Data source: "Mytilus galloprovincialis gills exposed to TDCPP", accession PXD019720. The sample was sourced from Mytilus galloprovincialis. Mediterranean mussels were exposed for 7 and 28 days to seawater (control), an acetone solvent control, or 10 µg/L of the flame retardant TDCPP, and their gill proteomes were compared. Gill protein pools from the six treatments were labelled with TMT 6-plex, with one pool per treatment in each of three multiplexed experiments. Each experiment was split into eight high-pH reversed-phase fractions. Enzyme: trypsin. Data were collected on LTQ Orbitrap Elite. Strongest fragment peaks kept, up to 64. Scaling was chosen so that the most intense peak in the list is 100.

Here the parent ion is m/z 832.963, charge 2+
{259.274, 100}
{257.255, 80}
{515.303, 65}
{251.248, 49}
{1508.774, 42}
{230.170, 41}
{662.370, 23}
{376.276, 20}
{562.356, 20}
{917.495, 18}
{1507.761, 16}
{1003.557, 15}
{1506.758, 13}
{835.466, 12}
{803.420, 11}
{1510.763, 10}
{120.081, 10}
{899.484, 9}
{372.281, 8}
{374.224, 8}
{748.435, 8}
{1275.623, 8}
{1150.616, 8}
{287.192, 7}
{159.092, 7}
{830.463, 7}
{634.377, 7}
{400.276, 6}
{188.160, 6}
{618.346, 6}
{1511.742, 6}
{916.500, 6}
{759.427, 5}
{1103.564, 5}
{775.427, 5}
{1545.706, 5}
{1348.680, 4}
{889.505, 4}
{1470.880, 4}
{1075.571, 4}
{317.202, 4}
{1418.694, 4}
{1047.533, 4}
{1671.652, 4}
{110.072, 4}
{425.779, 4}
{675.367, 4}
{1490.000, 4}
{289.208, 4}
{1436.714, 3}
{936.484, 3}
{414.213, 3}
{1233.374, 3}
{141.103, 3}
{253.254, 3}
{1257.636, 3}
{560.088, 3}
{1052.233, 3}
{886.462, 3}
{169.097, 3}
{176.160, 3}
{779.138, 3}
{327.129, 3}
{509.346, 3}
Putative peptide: [TMT6plex]-GLDFPASWWK[TMT6plex], 0.99
Theoretical neutral mass: 1663.9128 Da | Share of listed intensity explained: 40% | Bonds covered: 9 of 9 | Protein match: EF-hand domain-containing protein (MGAL_10B051891, A0A8B6DN95) | Species: Mytilus galloprovincialis | Neutral mass: 1663.911 Da | Stretches of unproven order: none
Ions assigned: 120.081 (imm(F)); 159.092 (imm(W)); 230.170 (whole tag); 287.192 (b(1)); 372.281 (a(2)); 376.276 (y(1)); 400.276 (b(2)); 515.303 (b(3)); 562.356 (y(2)); 634.377 (a(4)); 662.370 (b(4)); 748.435 (y(3)); 759.427 (b(5)); 830.463 (b(6)); 835.466 (y(4)); 899.484 (b(7)-H2O); 917.495 (b(7)); 1003.557 (y(6)); 1075.571 (a(8)); 1103.564 (b(8)); 1150.616 (y(7))